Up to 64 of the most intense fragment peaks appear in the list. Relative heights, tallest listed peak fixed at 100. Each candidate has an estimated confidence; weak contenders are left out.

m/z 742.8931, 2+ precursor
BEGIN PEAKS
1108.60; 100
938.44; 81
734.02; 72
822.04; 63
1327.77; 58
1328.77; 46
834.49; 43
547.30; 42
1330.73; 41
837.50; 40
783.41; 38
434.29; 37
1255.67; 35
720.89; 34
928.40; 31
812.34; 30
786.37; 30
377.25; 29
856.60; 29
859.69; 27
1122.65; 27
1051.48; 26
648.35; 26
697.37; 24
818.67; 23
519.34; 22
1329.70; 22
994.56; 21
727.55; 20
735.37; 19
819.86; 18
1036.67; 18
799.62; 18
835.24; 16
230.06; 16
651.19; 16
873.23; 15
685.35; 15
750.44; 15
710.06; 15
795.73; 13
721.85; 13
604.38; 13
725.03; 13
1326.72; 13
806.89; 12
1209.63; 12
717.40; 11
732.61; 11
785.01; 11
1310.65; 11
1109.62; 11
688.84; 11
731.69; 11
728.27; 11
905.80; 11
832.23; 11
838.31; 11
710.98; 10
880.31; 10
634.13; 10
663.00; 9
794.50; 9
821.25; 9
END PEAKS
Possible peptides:
* (tmt)-FGITSVC(cam)QSTR - fairly high, 90%
Mods: a TMT 6/10/11-plex tag on the N-terminus and carbamidomethylation on C7
Mass error: +4.1 ppm
Intensity explained: 43%
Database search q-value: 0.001
Source protein: Basement membrane-specific heparan sulfate proteoglycan core protein (HSPG2, P98160)
Observed mass: 1483.772 Da
Cleavage: one end was not made by the enzyme
Annotation:
mz,ion
651.19,y5
750.44,y6
837.50,y7
938.44,y8
1051.48,y9
1108.60,y10
377.25,b1
434.29,b2
547.30,b3
648.35,b4
735.37,b5
834.49,b6
994.56,b7
1122.65,b8
1209.63,b9
1310.65,b10
717.40,b5-H2O
519.34,a3
734.02,precursor-H2O++
838.31,y7 13C
1109.62,y10 13C

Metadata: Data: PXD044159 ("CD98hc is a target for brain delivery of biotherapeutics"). This sample is of Homo sapiens origin. Proteolysis was carried out with trypsin. MS/MS on Orbitrap Fusion, fragmentation by CID. Fragment masses are of low resolution, good to about 0.5 m/z.